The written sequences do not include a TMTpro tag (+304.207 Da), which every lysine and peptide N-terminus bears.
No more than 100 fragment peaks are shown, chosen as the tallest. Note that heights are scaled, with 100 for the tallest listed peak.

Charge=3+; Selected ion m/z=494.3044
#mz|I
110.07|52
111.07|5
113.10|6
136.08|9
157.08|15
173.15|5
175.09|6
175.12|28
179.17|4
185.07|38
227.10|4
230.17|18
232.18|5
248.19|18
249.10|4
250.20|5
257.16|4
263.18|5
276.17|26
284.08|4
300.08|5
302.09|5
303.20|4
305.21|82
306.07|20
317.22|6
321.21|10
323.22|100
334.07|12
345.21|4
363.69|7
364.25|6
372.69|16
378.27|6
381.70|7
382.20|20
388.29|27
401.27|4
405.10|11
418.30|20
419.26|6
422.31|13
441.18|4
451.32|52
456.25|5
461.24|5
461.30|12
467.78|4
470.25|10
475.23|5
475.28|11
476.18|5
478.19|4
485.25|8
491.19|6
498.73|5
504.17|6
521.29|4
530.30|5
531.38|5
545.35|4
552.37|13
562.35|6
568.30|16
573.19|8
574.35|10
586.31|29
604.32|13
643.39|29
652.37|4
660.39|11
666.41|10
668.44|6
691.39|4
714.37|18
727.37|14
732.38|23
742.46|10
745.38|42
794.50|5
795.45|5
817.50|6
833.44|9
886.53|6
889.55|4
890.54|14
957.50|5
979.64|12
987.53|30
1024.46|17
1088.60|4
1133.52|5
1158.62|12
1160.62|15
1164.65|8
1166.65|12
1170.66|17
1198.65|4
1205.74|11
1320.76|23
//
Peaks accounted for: [(305.21, "tag ion"), (175.12, "y_1"), (276.17, "y_2"), (418.30, "b_1"), (979.64, "b_3"), (1205.74, "b_5"), (467.78, "y_5++")]
Peptide matches:
* LEKPETR - 90%
Modified residues: only the fixed ones
Monoisotopic mass: 1479.8906 Da
Precursor mass error: +0.5 ppm
Intensity explained: 14%
Bonds covered: 5 of 6
From protein: Integrator complex subunit 12 (Ints12, Q9D168)
Order not fixed by the main ion series: P4-E5

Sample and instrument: Species: Mus musculus. The sample: strain: C57BL/6J; genotype: wild type; mixed in run: ages 6, 15, 24 and 30 months. The protease here was trypsin. Data were collected on Orbitrap Fusion Lumos.